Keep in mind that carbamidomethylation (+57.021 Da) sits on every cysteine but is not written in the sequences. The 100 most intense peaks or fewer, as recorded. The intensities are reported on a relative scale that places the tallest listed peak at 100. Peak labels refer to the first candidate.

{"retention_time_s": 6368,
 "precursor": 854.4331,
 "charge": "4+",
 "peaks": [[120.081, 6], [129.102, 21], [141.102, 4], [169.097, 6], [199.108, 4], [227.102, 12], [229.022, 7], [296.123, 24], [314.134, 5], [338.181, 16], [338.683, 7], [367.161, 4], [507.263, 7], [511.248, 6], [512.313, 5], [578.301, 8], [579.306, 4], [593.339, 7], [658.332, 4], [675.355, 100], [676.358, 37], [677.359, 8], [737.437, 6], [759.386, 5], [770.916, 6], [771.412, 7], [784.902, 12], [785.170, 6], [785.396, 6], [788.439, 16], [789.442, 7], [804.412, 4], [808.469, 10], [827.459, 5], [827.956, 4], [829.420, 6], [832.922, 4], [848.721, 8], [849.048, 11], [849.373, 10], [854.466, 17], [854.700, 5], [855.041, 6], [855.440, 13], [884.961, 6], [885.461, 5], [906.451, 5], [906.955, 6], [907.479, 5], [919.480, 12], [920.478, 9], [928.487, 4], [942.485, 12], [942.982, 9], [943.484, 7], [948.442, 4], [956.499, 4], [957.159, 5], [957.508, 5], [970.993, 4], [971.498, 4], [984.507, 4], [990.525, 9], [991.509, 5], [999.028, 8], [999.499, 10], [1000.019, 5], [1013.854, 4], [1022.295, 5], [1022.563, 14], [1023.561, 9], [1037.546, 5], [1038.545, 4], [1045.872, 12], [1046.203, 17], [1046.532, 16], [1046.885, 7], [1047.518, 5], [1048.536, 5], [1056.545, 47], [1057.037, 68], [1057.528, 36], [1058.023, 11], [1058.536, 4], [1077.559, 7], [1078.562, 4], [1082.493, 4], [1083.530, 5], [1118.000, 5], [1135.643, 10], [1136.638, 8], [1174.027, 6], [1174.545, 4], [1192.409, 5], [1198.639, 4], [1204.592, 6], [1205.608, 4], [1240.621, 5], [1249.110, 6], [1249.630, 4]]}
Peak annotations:
675.355: y6
1056.545: b18(2+)
676.358: y6 M+1
296.123: int. PES-18
338.181: y6(2+)
788.439: y7
227.102: int. PE
942.485: b16(2+)
919.480: y8
990.525: y9
920.478: y8 M+1
942.982: b16(2+) M+1
677.359: y6 M+2
999.028: b17(2+)
578.301: y5
789.442: y7 M+1
771.412: y7-17
338.683: y6(2+) M+1
1077.559: y10
507.263: y4
943.484: b16(2+) M+2
770.916: b13(2+)
120.081: immonium F
1204.592: b21-17(2+)
884.961: b15(2+)
829.420: b7
169.097: int. PA
957.508: b8
885.461: b15(2+) M+1
314.134: int. PES
1047.518: b18-18(2+)
827.459: b14(2+)
199.108: int. PE-28
827.956: b14(2+) M+1
658.332: y6-17
141.102: int. PA-28
1078.562: y10 M+1
579.306: y5 M+1
Possible peptides:
- KLSEEELKQLENVLDDLDPESAMLPAGFRQ	firm
Modified residues: none
Theoretical neutral mass: 3413.7025 Da
Explained intensity: 46%
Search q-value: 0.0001
Organism: Homo sapiens

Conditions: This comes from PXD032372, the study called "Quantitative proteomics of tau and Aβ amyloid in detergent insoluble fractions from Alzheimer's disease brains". Sample organism: Homo sapiens. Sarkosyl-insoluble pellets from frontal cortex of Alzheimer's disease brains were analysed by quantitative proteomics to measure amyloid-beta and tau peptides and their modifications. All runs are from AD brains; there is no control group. Experimental condition: material: frontal cortex; clinical group: Alzheimer's disease. The peptides come from proteins digested with Lys-N. Tandem mass spectra were obtained on Orbitrap Eclipse by means of HCD fragmentation.